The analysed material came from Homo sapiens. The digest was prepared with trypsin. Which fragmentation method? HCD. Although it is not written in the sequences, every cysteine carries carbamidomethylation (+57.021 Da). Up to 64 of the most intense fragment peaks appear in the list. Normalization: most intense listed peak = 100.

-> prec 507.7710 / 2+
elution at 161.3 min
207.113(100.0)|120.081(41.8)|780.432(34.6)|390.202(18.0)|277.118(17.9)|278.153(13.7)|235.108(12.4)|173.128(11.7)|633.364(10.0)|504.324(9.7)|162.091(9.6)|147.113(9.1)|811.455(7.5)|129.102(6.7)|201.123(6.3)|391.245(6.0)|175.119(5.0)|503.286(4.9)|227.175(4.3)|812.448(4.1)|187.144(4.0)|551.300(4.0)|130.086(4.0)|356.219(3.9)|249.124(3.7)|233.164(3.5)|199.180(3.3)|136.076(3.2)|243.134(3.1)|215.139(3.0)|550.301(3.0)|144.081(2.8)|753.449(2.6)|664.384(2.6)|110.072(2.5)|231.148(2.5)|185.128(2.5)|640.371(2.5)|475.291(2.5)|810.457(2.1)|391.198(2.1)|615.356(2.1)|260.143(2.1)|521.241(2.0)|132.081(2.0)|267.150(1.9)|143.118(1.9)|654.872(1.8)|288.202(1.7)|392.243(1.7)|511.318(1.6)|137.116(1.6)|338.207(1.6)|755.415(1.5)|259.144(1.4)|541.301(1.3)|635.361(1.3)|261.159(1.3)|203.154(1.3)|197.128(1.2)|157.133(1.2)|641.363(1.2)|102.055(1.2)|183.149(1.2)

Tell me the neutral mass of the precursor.
The neutral mass is 1013.527 Da, from (m/z − 1.00728) × 2.

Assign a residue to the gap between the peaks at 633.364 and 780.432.
The distance between the peaks is 147.068, which fits the residue mass of phenylalanine (F), 147.068.

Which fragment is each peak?
m/z 147.113: y1
m/z 278.153: y2
m/z 504.324: y4
m/z 633.364: y5
m/z 780.432: y6
m/z 235.108: b2
m/z 129.102: y1-18
m/z 130.086: y1-17
m/z 260.143: y2-18
m/z 207.113: a2
m/z 199.180: int. LL-28
m/z 215.139: int. Q[+0.9840]L-28
m/z 227.175: int. LL
m/z 243.134: int. Q[+0.9840]L
m/z 249.124: int. FQ[+0.9840]-28
m/z 277.118: int. FQ[+0.9840]
m/z 356.219: int. Q[+0.9840]LL
m/z 390.202: int. FQ[+0.9840]L
m/z 503.286: int. FQ[+0.9840]LL
m/z 120.081: immonium F

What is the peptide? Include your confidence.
{"SFFQ[+0.9840]LLMK": 0.99}

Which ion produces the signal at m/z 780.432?
The identity of the m/z 780.432 peak is y6: the last 6 residues (FQLLMK), charge 1+.

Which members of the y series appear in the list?
y1, y2, y4, y5 and y6.

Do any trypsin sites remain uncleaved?
None present.